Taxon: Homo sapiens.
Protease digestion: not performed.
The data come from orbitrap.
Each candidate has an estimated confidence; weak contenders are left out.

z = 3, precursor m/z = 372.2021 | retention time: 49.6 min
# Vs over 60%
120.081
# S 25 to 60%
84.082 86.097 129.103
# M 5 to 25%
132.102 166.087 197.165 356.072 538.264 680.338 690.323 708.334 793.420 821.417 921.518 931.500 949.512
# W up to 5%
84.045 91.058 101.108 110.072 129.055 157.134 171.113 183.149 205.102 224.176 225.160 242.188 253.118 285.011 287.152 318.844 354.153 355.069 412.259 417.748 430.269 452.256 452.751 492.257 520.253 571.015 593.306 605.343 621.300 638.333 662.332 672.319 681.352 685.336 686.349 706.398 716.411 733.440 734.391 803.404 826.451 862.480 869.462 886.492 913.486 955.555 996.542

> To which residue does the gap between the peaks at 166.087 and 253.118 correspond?
With a residue mass of 87.032, serine (S) matches the gap of 87.031.

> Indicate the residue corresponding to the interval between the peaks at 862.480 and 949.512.
gap=87.032; residue=serine (S); residue mass=87.032

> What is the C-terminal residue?
Phenylalanine (F).

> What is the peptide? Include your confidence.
{"KLSTFRESF": "confident"}

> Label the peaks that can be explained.
| m/z | ion |
|---|---|
| 84.045 | imm. E-H2O |
| 84.082 | imm. K-NH3 |
| 86.097 | imm. L/I |
| 101.108 | a1 |
| 120.081 | imm. F |
| 166.087 | y1 |
| 224.176 | b2-H2O |
| 225.160 | b2-NH3 |
| 242.188 | b2 |
| 253.118 | y2 |
| 412.259 | b4-H2O |
| 430.269 | b4 |
| 492.257 | internal STFR |
| 520.253 | y4-H2O |
| 538.264 | y4 |
| 685.336 | y5 |
| 716.411 | b6-NH3 |
| 733.440 | b6 |
| 862.480 | b7 |
| 921.518 | a8 |
| 931.500 | b8-H2O |
| 949.512 | b8 |

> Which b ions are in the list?
b2, b4, b6, b7 and b8.